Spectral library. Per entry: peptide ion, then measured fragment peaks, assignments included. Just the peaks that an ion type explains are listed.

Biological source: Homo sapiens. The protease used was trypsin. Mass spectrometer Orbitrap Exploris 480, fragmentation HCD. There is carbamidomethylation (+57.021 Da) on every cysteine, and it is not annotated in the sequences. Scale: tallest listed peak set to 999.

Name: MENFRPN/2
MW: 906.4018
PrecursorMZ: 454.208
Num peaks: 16
120.081 182 imm F
133.061 665 y1
230.114 339 y2
233.095 500 a2
244.092 111 EN internal
261.091 248 b2
262.118 82 NF internal
347.136 157 a3
386.215 88 y3
516.255 91 y4-NH3
533.285 318 y4
630.299 353 y5-NH3
647.325 999 y5
758.352 98 y6-H2O
759.350 321 y6-NH3
776.367 654 y6
ID confidence: 99%

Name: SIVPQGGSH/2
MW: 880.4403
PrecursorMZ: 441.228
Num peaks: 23
110.072 96 imm H
156.077 216 y1
173.129 999 a2
198.125 43 PQ-CO internal
201.124 866 b2
226.119 94 PQ internal
243.110 69 y2
283.125 53 y6-NH3 2+
291.636 459 y6 2+
300.132 34 y3
300.193 40 b3
330.142 22 QGGS internal
339.143 30 y4-H2O
340.162 38 PQGG internal
341.169 59 y7 2+
357.152 300 y4
427.194 93 PQGGS internal
467.199 58 y5-H2O
468.186 127 y5-NH3
485.209 86 y5
564.255 82 y6-H2O
582.264 707 y6
681.331 144 y7
ID confidence: 99%

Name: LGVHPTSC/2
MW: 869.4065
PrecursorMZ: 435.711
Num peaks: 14
110.071 884 imm H
133.043 392 imm C(cam)
143.118 129 a2
171.113 116 b2
179.048 999 y1
235.119 213 HP internal
248.070 70 y2-H2O
266.081 278 y2
587.335 90 b6-H2O
605.340 74 b6
674.368 130 b7-H2O
692.376 67 b7
739.319 61 y7-H2O
757.333 475 y7
ID confidence: 95%

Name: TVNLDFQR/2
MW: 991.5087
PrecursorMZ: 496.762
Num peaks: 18
120.081 114 imm F
173.128 999 a2
175.119 158 y1
183.113 34 b2-H2O
200.140 76 NL-CO internal
201.123 156 b2
214.118 20 VN internal
228.133 44 NL internal
286.151 27 y2-NH3
303.178 24 y2
315.167 55 b3
433.217 21 y3-NH3
450.246 176 y3
548.247 37 y4-NH3
565.273 169 y4
678.353 109 y5
775.368 116 y6-NH3
792.398 639 y6
ID confidence: 99%